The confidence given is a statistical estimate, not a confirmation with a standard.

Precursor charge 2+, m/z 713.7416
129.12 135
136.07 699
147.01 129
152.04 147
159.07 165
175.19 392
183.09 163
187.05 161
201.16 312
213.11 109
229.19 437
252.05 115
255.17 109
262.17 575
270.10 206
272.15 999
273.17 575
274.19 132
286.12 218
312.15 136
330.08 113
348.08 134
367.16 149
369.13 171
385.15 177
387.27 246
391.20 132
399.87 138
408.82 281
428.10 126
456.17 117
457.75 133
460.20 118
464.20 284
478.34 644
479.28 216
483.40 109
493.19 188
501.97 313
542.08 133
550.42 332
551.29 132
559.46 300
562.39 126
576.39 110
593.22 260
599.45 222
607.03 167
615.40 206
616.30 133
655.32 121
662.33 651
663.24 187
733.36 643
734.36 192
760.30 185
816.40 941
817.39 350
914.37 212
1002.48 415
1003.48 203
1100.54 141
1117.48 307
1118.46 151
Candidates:
#1 LDGET(+79.97)AS(+79.97)DSESR (98%)
Modifications: phosphorylation on T5 and phosphorylation on S7
Calculated mass: 1425.4698 Da
Precursor error: -0.8 ppm
Share of listed intensity explained: 35%
Source protein: Phosphatidate cytidylyltransferase 2 (Cds2, Q99L43)
Position in protein: 26-37
Precursor neutral mass: 1425.469 Da
Order not shown by the fragments: L1-D2, E4-A6
Peak identities: y1 at 175.19, a2 at 201.16, b2 at 229.19, y2 at 262.17, b3 at 286.12, y7-H3PO4^2 at 367.16, a4 at 387.27, y3 at 391.20, y8-H3PO4^2 at 457.75, y4 at 478.34, y4 M+1 at 479.28, y5 at 593.22, y6-H3PO4 at 662.33, y6-H3PO4 M+1 at 663.24, y7-H3PO4 at 733.36, y7-H3PO4 M+1 at 734.36, y6 at 760.30, y8-H3PO4 at 914.37

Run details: Source organism: Mus musculus. Run on Orbitrap Fusion Lumos. The fragment scans are low resolution (about ±0.5 m/z).